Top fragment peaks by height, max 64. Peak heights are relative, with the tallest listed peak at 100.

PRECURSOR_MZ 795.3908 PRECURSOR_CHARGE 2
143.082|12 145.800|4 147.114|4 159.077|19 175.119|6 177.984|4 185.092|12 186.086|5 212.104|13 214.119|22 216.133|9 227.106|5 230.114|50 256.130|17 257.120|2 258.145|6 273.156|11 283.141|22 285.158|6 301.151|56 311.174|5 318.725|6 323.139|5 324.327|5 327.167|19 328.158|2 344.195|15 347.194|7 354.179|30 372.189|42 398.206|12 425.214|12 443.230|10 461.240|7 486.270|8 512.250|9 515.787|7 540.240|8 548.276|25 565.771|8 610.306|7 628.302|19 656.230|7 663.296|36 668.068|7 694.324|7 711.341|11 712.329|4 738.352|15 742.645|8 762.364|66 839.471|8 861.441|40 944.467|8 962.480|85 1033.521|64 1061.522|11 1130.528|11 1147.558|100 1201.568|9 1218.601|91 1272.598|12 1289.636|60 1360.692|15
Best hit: SAAAAANATVVDSNAEK, probability 0.99
Modified residues: none; Chemical formula: C64H108N20O27; Monoisotopic mass: 1588.7693 Da; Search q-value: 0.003; Cleavage: one end was not made by the enzyme; Order not shown by the fragments: S1-A2, D12-S13, A15-E16
Matched peaks:
- 1147.558: y11+
- 1218.601: y12+
- 962.480: y9+
- 762.364: y7+
- 1033.521: y10+
- 1289.636: y13+
- 301.151: b4+
- 230.114: b3+
- 372.189: b5+
- 861.441: y8+
- 663.296: y6+
- 354.179: b5-H2O+
- 283.141: b4-H2O+
- 214.119: internal AAA
- 159.077: b2+
- 628.302: b8+
- 344.195: a5+
- 212.104: b3-H2O+
- 425.214: b6-H2O+
- 143.082: internal AA
- 711.341: b9-H2O+
- 1130.528: y11-NH3+
- 273.156: a4+
- 443.230: b6+
- 1201.568: y12-NH3+
- 565.771: y11-NH3++
- 540.240: b7-NH3+
- 944.467: y9-H2O+
- 461.240: y4+
- 347.194: y3+
- 285.158: internal AAAA
- 258.145: y2-H2O+
- 147.114: y1+
- 712.329: b9-NH3+

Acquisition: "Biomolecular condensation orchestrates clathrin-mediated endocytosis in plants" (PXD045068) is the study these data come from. This sample is of Arabidopsis thaliana origin. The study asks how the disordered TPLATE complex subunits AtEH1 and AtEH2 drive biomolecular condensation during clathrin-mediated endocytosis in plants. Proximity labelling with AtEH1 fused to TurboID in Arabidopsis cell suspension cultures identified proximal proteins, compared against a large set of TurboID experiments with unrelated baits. The sample: strain: PSB-D; material: cell suspension culture. The protein sample was treated with trypsin for digestion. The mass spectrometer was Q Exactive.